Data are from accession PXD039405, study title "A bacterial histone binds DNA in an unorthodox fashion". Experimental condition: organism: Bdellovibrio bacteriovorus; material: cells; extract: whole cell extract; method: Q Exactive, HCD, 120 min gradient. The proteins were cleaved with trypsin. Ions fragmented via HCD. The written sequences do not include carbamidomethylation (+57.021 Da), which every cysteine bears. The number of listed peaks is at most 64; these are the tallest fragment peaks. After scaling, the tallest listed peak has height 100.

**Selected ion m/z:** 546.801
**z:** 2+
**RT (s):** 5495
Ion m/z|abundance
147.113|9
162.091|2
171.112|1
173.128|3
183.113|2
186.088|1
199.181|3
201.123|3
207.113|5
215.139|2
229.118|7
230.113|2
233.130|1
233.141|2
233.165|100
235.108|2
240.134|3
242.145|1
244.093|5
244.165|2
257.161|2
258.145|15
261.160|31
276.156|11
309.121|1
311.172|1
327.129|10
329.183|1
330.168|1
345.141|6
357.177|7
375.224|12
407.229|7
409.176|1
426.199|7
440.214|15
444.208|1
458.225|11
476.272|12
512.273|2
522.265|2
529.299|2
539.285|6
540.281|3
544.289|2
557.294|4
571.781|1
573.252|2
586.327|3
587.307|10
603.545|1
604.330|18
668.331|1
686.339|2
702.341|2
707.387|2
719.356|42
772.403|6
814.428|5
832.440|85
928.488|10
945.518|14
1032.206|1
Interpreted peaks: y1 at 147.11, y2 at 276.16, y3 at 375.22, y4 at 476.27, y5 at 604.33, y6 at 719.36, y7 at 832.44, y8 at 945.52, b2 at 261.16, y2-H2O at 258.15, y5-NH3 at 587.31, y7-H2O at 814.43, a2 at 233.17, internal TV-CO at 173.13, internal TV-H2O at 183.11, internal TV at 201.12, internal LD at 229.12, internal QT at 230.11, internal DQ at 244.09, internal QTV-H2O at 311.17, internal DQT-H2O at 327.13, internal QTV at 329.18, internal TVE at 330.17, internal DQT at 345.14, internal LDQ at 357.18, internal DQTV at 444.21, internal LDQT at 458.23
Leading candidate: FLLDQTVEK - confident
Modifications: none | Monoisotopic mass: 1091.5863 Da | Explained intensity: 79% | Bonds covered: 8 of 8 | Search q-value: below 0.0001 | Source protein: PLD phosphodiesterase domain-containing protein (B9G79_01555, A0A1Z3N4E1) | Position in protein: 267-275 | Protein's organism: Bdellovibrio bacteriovorus | Residues whose order the peaks leave open: none